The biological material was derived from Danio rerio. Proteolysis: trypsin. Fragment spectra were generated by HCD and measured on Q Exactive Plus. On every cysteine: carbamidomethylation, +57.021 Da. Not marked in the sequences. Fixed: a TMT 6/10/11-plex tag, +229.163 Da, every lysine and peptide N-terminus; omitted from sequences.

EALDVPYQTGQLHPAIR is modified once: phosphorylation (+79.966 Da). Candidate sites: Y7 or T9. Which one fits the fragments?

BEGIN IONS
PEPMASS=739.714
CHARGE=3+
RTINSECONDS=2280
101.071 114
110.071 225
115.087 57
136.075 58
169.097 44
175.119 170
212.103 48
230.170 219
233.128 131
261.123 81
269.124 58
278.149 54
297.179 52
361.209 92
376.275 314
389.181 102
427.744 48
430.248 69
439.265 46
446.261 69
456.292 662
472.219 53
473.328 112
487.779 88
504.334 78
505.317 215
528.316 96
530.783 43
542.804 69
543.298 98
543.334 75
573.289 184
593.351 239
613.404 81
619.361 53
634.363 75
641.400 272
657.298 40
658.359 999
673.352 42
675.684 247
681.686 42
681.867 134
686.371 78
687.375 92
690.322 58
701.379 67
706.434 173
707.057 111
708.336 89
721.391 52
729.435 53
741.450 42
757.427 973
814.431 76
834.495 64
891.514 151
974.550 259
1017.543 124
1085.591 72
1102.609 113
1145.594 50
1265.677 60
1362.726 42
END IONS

What is seen for b7 at 1017.543 and b8 at 1145.594 fits T9 and does not fit Y7. Result: site T9, EALDVPYQT(+79.97)GQLHPAIR.

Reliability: 99%
Annotated peaks: 658.359: b4 | 757.427: b5 | 456.292: y4 | 974.550: y9-H3PO4 | 593.351: y5 | 110.071: imm H | 230.170: whole tag | 706.434: y6 | 175.119: y1 | 891.514: y8 | 681.867: y12-H3PO4++ | 233.128: PY-CO internal | 1017.543: b7 | 101.071: imm Q | 1102.609: y10-H3PO4 | 707.057: precursor-H3PO4+++ | 389.181: PYQ internal | 487.779: y9-H3PO4++ | 261.123: PY internal | 543.334: b3 | 430.248: b2 | 446.261: y8++ | 834.495: y7 | 1265.677: y11-H3PO4 | 136.075: imm Y | 729.435: a5 | 297.179: y5++ | 1145.594: b8 | 439.265: y4-NH3 | 169.097: PA internal | 1362.726: y12-H3PO4